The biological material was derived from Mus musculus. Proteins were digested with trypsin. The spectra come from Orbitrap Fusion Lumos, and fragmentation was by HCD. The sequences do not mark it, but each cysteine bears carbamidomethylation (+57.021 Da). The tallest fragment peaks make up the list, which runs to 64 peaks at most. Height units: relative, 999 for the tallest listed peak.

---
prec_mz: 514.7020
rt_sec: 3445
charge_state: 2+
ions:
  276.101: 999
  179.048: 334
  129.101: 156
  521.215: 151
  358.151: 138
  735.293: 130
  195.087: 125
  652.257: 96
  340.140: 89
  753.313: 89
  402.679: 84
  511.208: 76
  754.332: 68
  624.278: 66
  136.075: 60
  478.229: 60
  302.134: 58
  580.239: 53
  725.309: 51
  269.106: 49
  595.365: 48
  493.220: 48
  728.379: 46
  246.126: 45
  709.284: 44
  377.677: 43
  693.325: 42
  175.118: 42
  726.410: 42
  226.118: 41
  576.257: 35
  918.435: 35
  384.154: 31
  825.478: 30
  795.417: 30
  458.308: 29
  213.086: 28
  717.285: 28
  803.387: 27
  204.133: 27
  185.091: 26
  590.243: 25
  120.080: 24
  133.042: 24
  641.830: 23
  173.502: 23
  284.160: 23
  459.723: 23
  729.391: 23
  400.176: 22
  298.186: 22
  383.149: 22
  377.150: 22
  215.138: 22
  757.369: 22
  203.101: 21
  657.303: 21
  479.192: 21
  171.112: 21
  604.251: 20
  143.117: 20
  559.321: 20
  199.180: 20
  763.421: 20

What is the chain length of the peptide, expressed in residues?
Number of residues: 8.

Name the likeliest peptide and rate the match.
HGYYMTPC
Estimated probability: 0.99
Could also be: none in contention

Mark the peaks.
276.101 [y2]; 179.048 [y1]; 521.215 [b4]; 358.151 [b3]; 735.293 [b6-H2O]; 195.087 [b2]; 652.257 [b5]; 340.140 [b3-H2O]; 753.313 [b6]; 136.075 [immonium Y]; 725.309 [a6]; 493.220 [a4]; 384.154 [GYY internal]; 133.042 [immonium C(cam)]; 377.150 [y3]

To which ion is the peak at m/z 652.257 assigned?
At m/z 652.257 the ion is b5, which denotes the first 5 residues (HGYYM), charge 1+.

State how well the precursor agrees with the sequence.
The error is +0.3 ppm, given a calculated m/z of 514.7019.

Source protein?
4-trimethylaminobutyraldehyde dehydrogenase (Aldh9a1, Q9JLJ2), residues 369 to 376.